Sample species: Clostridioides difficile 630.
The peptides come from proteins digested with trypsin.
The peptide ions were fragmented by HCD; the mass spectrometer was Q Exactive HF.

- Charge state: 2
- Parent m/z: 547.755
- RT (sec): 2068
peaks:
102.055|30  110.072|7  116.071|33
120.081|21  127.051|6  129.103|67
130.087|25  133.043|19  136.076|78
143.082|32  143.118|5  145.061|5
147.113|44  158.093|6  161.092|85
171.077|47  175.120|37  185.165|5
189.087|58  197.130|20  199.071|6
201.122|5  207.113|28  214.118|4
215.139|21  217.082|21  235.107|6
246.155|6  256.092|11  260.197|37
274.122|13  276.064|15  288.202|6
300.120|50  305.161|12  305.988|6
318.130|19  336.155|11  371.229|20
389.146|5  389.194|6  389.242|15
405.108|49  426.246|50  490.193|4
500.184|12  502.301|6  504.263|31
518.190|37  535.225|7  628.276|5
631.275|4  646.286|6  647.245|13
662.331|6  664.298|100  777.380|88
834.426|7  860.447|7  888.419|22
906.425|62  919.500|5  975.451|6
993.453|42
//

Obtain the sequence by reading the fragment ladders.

From precursor m/z 547.755 and charge 2+, the neutral mass comes to 1093.495 Da.

Here is the y series, read from the C-terminus and starting from water plus a proton (19.018):
y1 147.113: +128.095 = K
y2 260.197: +113.084 = L/I
y3 389.242: +129.045 = E
y4 504.263: +115.021 = D
y5 664.298: +160.035 = C(+57.02)
y6 777.380: +113.082 = L/I
y7 906.425: +129.045 = E
y8 993.453: +87.028 = S
Last y ion to MH+: 101.05 = T

b-ion ladder, read starting at the N-terminus, from a single proton (1.007):
b2 189.087: +188.080 = a mass that would fit G + M, or S + T
b3 318.130: +129.043 = E

TSEIC[Carbamidomethyl]DELK matches; calculated mass 1093.496 Da. The masses do not tell L from I, so that choice is not read from the ladders.

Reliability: firm
Ions assigned:
y1 147.11
y2 260.20
y3 389.24
y4 504.26
y5 664.30
y6 777.38
y6(2+) 389.19
y7 906.43
y8 993.45
b2 189.09
b3 318.13
y1-H2O 129.10
y1-NH3 130.09
y3-H2O 371.23
y5-H2O 646.29
y7-H2O 888.42
y8-H2O 975.45
b2-H2O 171.08
b3-H2O 300.12
a2 161.09
int. SE-H2O 199.07
int. SE 217.08
int. IC[Carbamidomethyl] 274.12
int. C[Carbamidomethyl]D 276.06
int. IC[Carbamidomethyl]D 389.15
int. C[Carbamidomethyl]DE 405.11
int. EIC[Carbamidomethyl]D 518.19
imm(E) 102.06
imm(C(cam)) 133.04